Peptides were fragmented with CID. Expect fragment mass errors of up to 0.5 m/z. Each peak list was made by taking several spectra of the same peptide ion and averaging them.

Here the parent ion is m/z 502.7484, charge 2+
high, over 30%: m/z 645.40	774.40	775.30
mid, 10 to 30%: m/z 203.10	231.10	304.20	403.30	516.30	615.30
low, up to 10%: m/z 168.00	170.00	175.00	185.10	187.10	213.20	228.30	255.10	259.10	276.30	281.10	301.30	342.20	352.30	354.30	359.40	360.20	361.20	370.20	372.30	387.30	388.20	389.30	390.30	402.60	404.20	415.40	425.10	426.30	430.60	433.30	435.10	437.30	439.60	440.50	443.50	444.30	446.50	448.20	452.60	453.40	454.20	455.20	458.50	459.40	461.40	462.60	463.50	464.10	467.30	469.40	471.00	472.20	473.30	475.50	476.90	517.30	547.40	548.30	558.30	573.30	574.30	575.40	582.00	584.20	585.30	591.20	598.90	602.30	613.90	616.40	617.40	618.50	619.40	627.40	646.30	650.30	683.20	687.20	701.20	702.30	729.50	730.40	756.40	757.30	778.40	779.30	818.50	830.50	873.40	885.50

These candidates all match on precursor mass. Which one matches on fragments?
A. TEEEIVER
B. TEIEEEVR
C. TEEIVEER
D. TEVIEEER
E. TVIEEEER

A
Count of matched b and y ions: 14 for A, 9 for B, 12 for C, 10 for D and 8 for E.

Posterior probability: 99%
Interpreted peaks: {"y6+": 774.40, "y6+ isotope": 775.30, "y5+": 645.40, "b2+": 231.10, "y3+": 403.30, "y4+": 516.30, "y2+": 304.20, "a2+": 203.10, "b3+": 360.20, "y5+ isotope": 646.30, "b5+": 602.30, "b5-H2O+": 584.20, "y4+ isotope": 517.30, "y6-H2O+": 756.40, "b3-H2O+": 342.20, "y3+ isotope": 404.20, "b7+": 830.50, "y6-H2O+ isotope": 757.30, "b5-H2O+ isotope": 585.30, "b3+ isotope": 361.20}